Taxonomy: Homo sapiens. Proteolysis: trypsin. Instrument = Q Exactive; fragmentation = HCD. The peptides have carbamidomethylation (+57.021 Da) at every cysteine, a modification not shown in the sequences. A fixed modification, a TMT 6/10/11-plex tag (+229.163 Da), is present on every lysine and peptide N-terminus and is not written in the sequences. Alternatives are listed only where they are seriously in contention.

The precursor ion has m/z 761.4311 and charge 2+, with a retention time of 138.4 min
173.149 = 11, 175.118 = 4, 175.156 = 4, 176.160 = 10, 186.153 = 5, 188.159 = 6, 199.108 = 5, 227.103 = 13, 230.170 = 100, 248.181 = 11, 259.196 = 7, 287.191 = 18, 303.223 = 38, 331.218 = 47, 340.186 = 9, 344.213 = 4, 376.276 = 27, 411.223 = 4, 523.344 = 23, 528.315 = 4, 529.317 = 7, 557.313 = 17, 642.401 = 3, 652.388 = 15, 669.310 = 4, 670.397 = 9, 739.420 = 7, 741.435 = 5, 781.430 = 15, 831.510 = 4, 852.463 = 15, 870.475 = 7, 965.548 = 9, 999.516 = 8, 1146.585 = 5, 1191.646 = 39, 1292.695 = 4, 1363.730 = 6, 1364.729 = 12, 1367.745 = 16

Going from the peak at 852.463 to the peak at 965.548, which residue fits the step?
The gap amounts to 113.085; the matching residue is leucine or isoleucine (L/I) at residue mass 113.084.

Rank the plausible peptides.
TPELAEEFK (confident)

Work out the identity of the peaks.
199.11 (internal PE-CO) | 227.10 (internal PE) | 230.17 (cleaved tag) | 303.22 (a1+) | 331.22 (b1+) | 340.19 (internal PEL) | 376.28 (y1+) | 411.22 (internal PELA) | 523.34 (y2+) | 529.32 (a3+) | 557.31 (b3+) | 642.40 (a4+) | 652.39 (y3+) | 669.31 (internal PELAEE) | 670.40 (b4+) | 741.44 (b5+) | 781.43 (y4+) | 852.46 (y5+) | 870.48 (b6+) | 965.55 (y6+) | 999.52 (b7+) | 1146.59 (b8+) | 1191.65 (y8+)

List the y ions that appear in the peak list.
y1, y2, y3, y4, y5, y6 and y8.